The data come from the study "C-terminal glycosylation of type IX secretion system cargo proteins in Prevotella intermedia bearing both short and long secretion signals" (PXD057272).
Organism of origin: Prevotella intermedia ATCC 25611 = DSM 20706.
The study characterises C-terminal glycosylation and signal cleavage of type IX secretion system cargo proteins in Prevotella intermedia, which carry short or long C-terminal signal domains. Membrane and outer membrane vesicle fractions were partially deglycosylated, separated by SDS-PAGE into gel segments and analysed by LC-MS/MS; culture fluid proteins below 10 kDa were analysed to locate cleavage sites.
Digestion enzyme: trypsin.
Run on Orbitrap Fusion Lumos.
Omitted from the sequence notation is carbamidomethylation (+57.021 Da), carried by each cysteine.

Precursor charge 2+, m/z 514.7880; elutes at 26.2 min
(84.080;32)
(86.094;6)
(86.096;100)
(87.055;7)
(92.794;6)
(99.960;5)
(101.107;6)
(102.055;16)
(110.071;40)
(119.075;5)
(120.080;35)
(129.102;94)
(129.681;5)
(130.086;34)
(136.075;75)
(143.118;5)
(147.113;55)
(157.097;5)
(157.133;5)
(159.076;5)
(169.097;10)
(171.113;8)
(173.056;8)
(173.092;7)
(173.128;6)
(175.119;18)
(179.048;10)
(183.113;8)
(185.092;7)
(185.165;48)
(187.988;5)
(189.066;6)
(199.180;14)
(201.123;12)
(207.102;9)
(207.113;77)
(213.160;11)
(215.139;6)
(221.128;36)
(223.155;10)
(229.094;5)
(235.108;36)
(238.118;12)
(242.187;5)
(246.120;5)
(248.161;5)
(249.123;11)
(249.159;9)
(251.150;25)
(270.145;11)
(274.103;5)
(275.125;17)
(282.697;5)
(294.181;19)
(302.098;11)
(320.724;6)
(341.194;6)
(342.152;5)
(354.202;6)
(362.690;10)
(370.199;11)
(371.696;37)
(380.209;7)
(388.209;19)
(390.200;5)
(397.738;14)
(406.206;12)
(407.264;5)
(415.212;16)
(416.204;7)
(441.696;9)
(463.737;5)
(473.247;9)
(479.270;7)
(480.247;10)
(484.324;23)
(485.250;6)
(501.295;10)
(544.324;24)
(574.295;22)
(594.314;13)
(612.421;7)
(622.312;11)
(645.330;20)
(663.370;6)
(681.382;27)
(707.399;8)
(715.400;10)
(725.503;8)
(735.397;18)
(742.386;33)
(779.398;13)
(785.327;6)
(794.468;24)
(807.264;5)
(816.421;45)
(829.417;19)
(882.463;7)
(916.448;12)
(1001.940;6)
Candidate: AYLHHLFK, 0.99
Mods: none
Formula: C51H73N13O10
Calculated mass: 1027.5603 Da
Explained intensity: 49%
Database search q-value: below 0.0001
Protein: Queuine tRNA-ribosyltransferase (tgt, A0AAJ3RQA0)
Location: 319-326
Species: Prevotella intermedia
Precursor neutral mass: 1027.561 Da
Annotation: 84.080 [imm(K-NH3)], 86.096 [imm(L/I)], 101.107 [imm(K)], 110.071 [imm(H)], 120.080 [imm(F)], 129.102 [y1-H2O], 130.086 [y1-NH3], 136.075 [imm(Y)], 147.113 [y1], 207.113 [a2], 235.108 [b2], 294.181 [y2], 341.194 [y5^2+], 388.209 [internal LHH], 397.738 [y6^2+], 407.264 [y3], 479.270 [y7^2+], 485.250 [b4], 501.295 [internal LHHL], 544.324 [y4], 594.314 [a5], 622.312 [b5], 681.382 [y5], 707.399 [a6], 735.397 [b6], 794.468 [y6], 882.463 [b7]